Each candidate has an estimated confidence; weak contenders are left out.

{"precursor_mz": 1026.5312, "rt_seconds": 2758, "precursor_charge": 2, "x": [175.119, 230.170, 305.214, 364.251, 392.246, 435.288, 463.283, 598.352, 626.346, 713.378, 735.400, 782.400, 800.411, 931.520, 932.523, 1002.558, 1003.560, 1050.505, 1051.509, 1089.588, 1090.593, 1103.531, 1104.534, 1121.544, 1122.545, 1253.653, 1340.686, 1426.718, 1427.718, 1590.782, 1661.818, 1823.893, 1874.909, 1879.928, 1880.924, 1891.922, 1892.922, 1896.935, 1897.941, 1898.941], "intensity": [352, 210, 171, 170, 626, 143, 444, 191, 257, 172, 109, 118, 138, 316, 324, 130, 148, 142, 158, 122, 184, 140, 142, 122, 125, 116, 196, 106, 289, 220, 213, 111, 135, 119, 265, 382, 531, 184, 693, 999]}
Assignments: y1 (175.119), intact tag (305.214), a1 (364.251), b1 (392.246), a2 (435.288), b2 (463.283), a3 (598.352), b3 (626.346), b4 (713.378), y7 (735.400), b5-H2O (782.400), b5 (800.411), y9 (931.520), y9+i (932.523), y10 (1002.558), y10+i (1003.560), b7 (1050.505), b7+i (1051.509), y11 (1089.588), b8-H2O (1103.531), b8-H2O+i (1104.534), b8 (1121.544), b8+i (1122.545), y14 (1426.718)
Top hit: (+304.21)-SAYSSYSAPVSSSLSVR, 99%
Modified residues: a TMTpro tag on the N-terminus | Elemental formula: C83[13C]7H143N21[15N]2O31 | Theoretical neutral mass: 2051.0496 Da | Cleavages seen: 10 of 16 | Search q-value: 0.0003 | Protein match: Neurofilament light polypeptide (Nefl, P19527) | Position in protein: 38-54 | Neutral mass: 2051.048 Da | Order not shown by the fragments: P9-V10, S11-V16

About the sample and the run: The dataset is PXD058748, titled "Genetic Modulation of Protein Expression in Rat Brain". The sample was obtained from Rattus norvegicus. Sample conditions: material: whole brain. Proteins were cut into peptides with trypsin. Run on Orbitrap Fusion, fragmented with HCD.